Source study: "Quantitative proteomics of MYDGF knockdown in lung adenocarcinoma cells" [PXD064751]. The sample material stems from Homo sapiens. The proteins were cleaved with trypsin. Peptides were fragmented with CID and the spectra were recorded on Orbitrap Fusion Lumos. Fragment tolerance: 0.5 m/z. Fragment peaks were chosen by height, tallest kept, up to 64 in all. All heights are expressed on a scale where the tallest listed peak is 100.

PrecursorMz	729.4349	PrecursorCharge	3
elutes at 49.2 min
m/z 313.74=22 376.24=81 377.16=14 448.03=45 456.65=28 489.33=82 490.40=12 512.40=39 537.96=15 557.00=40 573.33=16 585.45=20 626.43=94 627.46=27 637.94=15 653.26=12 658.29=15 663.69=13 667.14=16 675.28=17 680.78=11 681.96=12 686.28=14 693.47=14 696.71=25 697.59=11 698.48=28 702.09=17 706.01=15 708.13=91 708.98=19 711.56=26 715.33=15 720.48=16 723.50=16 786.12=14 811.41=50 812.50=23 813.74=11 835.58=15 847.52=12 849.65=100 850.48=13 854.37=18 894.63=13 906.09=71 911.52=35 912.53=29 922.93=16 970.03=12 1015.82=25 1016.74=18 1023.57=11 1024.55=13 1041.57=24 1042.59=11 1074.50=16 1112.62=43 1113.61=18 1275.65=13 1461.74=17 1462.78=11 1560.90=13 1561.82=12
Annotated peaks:
- y1, 376.24
- y2, 489.33
- y3, 626.43
- y3²⁺, 313.74
- y5, 854.37
- y6, 911.52
- y7, 1074.50
- y7²⁺, 537.96
- y8²⁺, 573.33
- y9²⁺, 637.94
- y14²⁺, 922.93
- b3, 585.45
- b4, 698.48
- b5, 811.41
- b7, 1041.57
- b8, 1112.62
- b8²⁺, 557.00
- b9, 1275.65
- b10²⁺, 667.14
- b11, 1461.74
- b12, 1560.90
- b13²⁺, 849.65
- b14²⁺, 906.09
- b7-H2O, 1023.57
- b7-H2O²⁺, 512.40
- b6-H2O or y6-NH3, 894.63
- precursor-H2O³⁺, 723.50
- y1 M+1, 377.16
- y2 M+1, 490.40
- y3 M+1, 627.46
- b5 M+1, 812.50
- b7 M+1, 1042.59
- b8 M+1, 1113.61
- b11 M+1, 1462.78
- b12 M+1, 1561.82
Sequences that fit:
- [TMT6plex]-IIELLTEAYGEVHIK[TMT6plex] | 0.99
PTMs: a TMT 6/10/11-plex tag on the N-terminus and a TMT 6/10/11-plex tag on K15
Chemical formula: C96[13C]8H170N20[15N]2O28
Share of listed intensity explained: 65%
Backbone bonds with an ion: 13 of 14
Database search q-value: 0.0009
Organism: Homo sapiens
Residues the ladder does not order: I2-E3